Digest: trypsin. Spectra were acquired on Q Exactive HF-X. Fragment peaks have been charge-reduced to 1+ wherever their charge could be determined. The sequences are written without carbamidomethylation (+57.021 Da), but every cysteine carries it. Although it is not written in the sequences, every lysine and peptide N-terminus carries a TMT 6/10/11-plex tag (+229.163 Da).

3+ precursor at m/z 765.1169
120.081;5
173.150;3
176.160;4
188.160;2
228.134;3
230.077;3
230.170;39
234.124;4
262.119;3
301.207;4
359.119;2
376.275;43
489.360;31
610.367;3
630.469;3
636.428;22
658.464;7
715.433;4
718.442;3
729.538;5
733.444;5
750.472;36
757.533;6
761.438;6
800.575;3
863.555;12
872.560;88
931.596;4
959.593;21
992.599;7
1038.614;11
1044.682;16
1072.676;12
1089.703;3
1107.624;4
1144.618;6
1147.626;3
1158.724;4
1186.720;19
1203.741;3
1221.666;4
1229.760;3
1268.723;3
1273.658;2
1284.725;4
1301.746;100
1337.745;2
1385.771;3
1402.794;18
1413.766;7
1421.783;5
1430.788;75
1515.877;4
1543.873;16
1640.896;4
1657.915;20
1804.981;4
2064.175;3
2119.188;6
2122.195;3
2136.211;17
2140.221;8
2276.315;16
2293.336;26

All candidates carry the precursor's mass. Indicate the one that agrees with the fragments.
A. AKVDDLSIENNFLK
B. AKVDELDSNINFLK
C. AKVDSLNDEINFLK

Option: C; peptide: AKVDSLNDEINFLK. Series b and y, matched ions: 13 for A, 14 for B and 21 for C.

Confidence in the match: high
Labelled peaks:
- immonium F, 120.081
- int(LN), 228.134
- int(ND), 230.077
- tag ion, 230.170
- int(NF-28), 234.124
- int(NF), 262.119
- b1, 301.207
- int(NDE), 359.119
- y1, 376.275
- y2, 489.360
- a2, 630.469
- y3, 636.428
- b2, 658.464
- a3, 729.538
- y4-17, 733.444
- y4, 750.472
- b3, 757.533
- y5, 863.555
- b4, 872.560
- a5, 931.596
- b5, 959.593
- y6, 992.599
- a6, 1044.682
- b6, 1072.676
- y7, 1107.624
- a7, 1158.724
- b7, 1186.720
- y8, 1221.666
- b8-17, 1284.725
- b8, 1301.746
- a9, 1402.794
- b9-17, 1413.766
- y10, 1421.783
- b9, 1430.788
- a10, 1515.877
- b10, 1543.873
- b11-17, 1640.896
- b11, 1657.915
- b12, 1804.981
- p, 2293.336